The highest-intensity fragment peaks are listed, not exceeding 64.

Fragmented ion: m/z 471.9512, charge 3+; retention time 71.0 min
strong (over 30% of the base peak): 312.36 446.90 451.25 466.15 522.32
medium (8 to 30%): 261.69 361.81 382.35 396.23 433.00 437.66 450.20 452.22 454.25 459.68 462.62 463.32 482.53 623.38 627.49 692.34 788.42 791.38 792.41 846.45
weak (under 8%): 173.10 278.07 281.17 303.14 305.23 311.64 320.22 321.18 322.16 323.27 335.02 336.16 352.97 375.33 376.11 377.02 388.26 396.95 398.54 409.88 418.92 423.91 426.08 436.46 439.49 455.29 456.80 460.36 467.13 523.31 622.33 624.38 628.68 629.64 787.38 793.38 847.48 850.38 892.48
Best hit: GDHVIGIVTAK[TMTpro]
Confidence in the match: fairly confident, 95%
Runners-up: none close
Modified residues: a TMTpro tag on K11 | Precursor mass error: +0.4 ppm | Share of listed intensity explained: 60% | Bond coverage: 5 of 10 | Species: Homo sapiens | Measured neutral mass: 1412.832 Da | Order taken from the database: G1-D2, H3-I7
Peak identities: 451.25 [y1 +K[TMTpro]], 522.32 [y2 +A], 623.38 [y3 +T], 312.36 [y3++], 361.81 [y4++ +V], 173.10 [b2 +GD], 692.34 [b7], 791.38 [b8 +V], 396.23 [b8++], 482.53 [b10++ +TA], 261.69 [b5++ or y2++], 437.66 [b9-H2O++ or y6-H2O++], 446.90 [y6++ or b9++], 466.15 [parent-H2O+++], 452.22 [y1 iso1], 523.31 [y2 iso1], 624.38 [y3 iso1], 792.41 [b8 iso1]

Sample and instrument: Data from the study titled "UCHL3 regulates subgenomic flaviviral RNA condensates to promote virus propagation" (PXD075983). Organism: Homo sapiens. Enzyme used for proteolysis: trypsin. How were the spectra acquired? On Q Exactive HF, using CID. Fragment m/z values are accurate only to about 0.5.